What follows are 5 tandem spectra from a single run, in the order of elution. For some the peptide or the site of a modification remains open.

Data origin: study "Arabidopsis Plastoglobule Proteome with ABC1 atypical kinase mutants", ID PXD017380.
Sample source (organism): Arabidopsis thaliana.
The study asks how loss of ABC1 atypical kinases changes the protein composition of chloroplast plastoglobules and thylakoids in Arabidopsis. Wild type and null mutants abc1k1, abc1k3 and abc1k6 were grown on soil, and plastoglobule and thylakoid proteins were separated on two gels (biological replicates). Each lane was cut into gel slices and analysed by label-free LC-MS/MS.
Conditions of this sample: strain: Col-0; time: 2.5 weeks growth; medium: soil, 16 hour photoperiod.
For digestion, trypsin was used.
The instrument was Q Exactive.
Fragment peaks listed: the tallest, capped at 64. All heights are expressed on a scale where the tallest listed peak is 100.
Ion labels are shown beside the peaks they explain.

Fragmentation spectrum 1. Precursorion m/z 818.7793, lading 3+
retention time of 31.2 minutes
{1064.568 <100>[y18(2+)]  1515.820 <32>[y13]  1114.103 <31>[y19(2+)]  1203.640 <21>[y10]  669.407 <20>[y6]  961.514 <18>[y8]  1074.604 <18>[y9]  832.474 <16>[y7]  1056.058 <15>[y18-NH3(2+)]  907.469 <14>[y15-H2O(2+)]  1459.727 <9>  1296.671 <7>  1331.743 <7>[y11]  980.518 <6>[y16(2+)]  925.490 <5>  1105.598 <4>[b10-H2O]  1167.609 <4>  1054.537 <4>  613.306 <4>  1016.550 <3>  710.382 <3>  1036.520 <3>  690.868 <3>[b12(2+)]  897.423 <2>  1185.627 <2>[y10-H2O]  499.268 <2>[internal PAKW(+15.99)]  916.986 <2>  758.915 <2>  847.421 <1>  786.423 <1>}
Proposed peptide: VQVPAKW(+15.99)NPSKEIEYPGQVLR
Confidence: 65%
Neutral mass: 2453.316 Da

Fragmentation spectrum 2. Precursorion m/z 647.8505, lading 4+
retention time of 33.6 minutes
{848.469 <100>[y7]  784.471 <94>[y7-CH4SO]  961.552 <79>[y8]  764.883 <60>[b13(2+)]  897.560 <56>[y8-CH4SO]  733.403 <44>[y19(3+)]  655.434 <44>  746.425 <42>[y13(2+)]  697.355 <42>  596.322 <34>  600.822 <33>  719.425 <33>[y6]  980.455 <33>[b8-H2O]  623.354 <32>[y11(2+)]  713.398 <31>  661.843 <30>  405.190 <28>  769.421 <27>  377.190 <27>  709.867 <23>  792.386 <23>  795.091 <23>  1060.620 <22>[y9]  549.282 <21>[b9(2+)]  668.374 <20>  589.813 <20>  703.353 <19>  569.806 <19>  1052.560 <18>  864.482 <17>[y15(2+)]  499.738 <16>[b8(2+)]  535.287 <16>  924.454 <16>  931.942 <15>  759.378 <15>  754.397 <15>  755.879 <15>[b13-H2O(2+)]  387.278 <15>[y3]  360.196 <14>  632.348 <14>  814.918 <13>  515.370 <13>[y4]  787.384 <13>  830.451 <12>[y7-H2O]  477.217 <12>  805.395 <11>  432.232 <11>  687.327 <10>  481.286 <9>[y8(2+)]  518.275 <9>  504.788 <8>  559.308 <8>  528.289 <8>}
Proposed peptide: TSW(+15.99)LDNKHVVFGQVIEGM(+15.99)KLVR
Confidence: 60%
Not ruled out: TSWLDNKH(+15.99)VVFGQVIEGM(+15.99)KLVR 10%
Neutral mass: 2587.373 Da

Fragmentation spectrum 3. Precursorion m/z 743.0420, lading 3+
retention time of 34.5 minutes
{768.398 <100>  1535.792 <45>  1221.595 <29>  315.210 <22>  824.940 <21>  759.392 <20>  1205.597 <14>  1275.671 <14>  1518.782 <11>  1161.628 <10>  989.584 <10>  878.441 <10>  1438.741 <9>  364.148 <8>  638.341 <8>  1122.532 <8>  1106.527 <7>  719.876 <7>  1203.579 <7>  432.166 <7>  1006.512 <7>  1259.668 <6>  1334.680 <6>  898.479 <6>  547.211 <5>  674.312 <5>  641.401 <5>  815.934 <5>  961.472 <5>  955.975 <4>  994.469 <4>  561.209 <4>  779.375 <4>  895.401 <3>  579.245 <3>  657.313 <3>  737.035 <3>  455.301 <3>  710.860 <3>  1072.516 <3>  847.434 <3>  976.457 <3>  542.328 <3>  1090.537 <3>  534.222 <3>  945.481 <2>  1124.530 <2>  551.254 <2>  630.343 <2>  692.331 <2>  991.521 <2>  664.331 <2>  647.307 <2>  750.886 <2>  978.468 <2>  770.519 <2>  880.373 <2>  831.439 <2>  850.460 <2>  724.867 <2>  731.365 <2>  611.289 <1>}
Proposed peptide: unknown
Neutral mass: 2226.104 Da

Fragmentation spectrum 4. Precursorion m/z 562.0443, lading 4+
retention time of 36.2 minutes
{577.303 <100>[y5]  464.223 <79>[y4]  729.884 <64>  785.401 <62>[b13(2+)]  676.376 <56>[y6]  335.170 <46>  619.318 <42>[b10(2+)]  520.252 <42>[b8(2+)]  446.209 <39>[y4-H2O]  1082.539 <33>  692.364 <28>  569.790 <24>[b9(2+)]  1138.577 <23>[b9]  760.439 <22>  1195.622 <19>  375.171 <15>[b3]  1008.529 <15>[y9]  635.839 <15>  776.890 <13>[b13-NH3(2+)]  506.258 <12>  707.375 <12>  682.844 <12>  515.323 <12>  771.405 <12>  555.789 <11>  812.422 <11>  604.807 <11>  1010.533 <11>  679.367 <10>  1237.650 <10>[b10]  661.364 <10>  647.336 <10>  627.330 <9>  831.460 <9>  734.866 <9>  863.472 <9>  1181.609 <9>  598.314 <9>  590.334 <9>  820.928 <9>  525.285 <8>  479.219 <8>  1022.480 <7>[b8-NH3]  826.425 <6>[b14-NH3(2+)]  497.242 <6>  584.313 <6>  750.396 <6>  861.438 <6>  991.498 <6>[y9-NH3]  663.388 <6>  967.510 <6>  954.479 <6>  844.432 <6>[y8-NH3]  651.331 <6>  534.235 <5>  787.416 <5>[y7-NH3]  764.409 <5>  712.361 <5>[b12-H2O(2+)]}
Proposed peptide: TSWLDNK(+57.02)HVVFGQVIEGMK
Confidence: 35%
Not ruled out: TSWLDNKH(+57.02)VVFGQVIEGMK 35%
Neutral mass: 2244.148 Da

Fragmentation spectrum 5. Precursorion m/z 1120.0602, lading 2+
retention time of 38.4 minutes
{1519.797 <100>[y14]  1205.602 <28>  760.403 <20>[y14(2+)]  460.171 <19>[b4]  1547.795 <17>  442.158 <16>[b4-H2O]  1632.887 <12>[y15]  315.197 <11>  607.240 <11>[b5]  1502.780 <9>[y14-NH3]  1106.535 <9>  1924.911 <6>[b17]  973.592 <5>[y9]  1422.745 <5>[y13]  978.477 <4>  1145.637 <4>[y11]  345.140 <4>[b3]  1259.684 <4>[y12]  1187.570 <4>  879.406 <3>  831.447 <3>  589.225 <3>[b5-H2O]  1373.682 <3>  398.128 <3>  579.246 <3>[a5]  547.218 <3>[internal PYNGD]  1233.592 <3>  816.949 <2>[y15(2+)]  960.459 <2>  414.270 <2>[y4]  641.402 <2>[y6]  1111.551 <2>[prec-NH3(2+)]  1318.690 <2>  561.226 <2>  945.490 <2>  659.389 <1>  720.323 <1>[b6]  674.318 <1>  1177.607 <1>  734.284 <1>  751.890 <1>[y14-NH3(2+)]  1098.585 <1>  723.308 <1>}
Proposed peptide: (+27.99)-TNTDFLPYNGDGFKVQVPAK
Confidence: 70%
Not ruled out: TNT(+27.99)DFLPYNGDGFKVQVPAK 10%; T(+27.99)NTDFLPYNGDGFKVQVPAK 10%
Neutral mass: 2238.106 Da